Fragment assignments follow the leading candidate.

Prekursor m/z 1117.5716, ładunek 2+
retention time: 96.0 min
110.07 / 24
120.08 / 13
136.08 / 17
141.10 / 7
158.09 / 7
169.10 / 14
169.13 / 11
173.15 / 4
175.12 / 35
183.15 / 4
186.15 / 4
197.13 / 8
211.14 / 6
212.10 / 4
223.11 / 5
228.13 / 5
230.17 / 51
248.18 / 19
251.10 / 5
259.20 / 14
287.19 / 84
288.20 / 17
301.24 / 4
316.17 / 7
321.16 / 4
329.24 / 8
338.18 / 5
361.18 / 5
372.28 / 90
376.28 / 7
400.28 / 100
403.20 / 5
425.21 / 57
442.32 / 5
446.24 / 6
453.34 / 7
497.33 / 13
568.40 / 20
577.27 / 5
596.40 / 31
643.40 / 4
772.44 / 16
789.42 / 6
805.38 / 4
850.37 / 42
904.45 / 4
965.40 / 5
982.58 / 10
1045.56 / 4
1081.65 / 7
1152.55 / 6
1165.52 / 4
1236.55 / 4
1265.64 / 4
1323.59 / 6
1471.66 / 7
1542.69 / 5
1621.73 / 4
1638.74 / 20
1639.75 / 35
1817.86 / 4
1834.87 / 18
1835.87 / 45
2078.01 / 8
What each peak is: {"y1 +R": 175.12, "y2 +Y": 338.18, "y3 +S": 425.21, "y6 +YFD": 850.37, "y7 +D": 965.40, "y9 +SL": 1165.52, "y10 +A": 1236.55, "y11 +S": 1323.59, "y14 +PAF": 1638.74, "y16 +PV": 1834.87, "b1 +(tmt)-G": 287.19, "b2 +I": 400.28, "b3 +P": 497.33, "b4 +V": 596.40, "y1-17": 158.09, "y2-17": 321.16, "y14-17": 1621.73, "a1": 259.20, "a2": 372.28, "a4": 568.40, "int. PA-28": 141.10, "int. PA": 169.10, "int. PV-28": 169.13, "int. IP-28": 183.15, "int. PV": 197.13, "int. IP": 211.14, "int. SY-28": 223.11, "int. SY": 251.10, "int. PAF": 316.17, "int. PAFS": 403.20, "F immonium": 120.08, "Y immonium": 136.08, "whole tag": 230.17, "y14 13C": 1639.75}
ID: (tmt)-GIPVPAFSASLDYFDSYR
Confidence in the match: high
Molecular formula: C102[13C]4H153N22[15N]O30 | Calculated mass: 2233.1258 Da | Precursor error: +1.3 ppm | Share of listed intensity explained: 74% | Bonds covered: 12 of 17 | Measured neutral mass: 2233.129 Da | Stretches of unproven order: P5-F7, S10-L11, Y13-D15

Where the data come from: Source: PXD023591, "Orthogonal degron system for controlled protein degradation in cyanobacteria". Sample origin: Synechococcus elongatus PCC 7942 = FACHB-805. Experimental condition: strain: PCC 7942; method: TMT labelling, nanoLC-MS/MS Q Exactive HF-X, HCD DDA; mixed conditions: uninduced, 2 h induced, 4 h induced degron system (3 replicates each). The digestion used trypsin.